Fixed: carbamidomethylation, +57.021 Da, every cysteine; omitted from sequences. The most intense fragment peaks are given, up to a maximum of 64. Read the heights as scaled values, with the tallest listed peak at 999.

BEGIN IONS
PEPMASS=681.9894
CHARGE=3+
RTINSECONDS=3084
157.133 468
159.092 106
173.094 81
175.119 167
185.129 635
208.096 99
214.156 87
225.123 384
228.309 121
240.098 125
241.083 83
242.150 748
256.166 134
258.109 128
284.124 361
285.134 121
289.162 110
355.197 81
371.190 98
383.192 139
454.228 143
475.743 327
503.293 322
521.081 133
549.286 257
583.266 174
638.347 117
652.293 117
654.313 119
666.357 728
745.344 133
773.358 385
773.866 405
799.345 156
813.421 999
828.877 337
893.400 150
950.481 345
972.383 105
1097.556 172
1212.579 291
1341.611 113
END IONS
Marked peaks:
175.119 → y1
214.156 → a2
225.123 → b2-17
240.098 → int. QE-18
242.150 → b2
258.109 → int. QE
285.134 → int. FH
289.162 → y2
371.190 → b3
475.743 → y7^2+
503.293 → y4
549.286 → y8^2+
666.357 → y5
773.358 → y12^2+
773.866 → y12^2+ isotope
813.421 → y6
828.877 → y13-17^2+
893.400 → y14-17^2+
950.481 → y7
1097.556 → y8
1212.579 → y9
1341.611 → y10
Candidate peptides:
* LQEQGFEDFHFYTLNR (near certain)
Mods: none
Chemical formula: C94H130N24O28
Calculated mass: 2042.9486 Da
Precursor error: -1.1 ppm
Intensity explained: 66%
Backbone bonds with an ion: 12 of 15
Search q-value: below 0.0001
Precursor neutral mass: 2042.946 Da
Order not fixed by the main ion series: L1-Q2, G5-F6, T13-L14

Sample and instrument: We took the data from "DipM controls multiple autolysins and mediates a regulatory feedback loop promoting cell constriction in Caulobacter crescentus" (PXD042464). The biological source of the sample is Caulobacter vibrioides. Sample conditions: strain: NA1000 derivative; material: cells; extract: anti-FLAG co-immunoprecipitation after formaldehyde crosslinking. The digestion used trypsin. Acquisition details: instrument Q Exactive Plus, fragmentation HCD.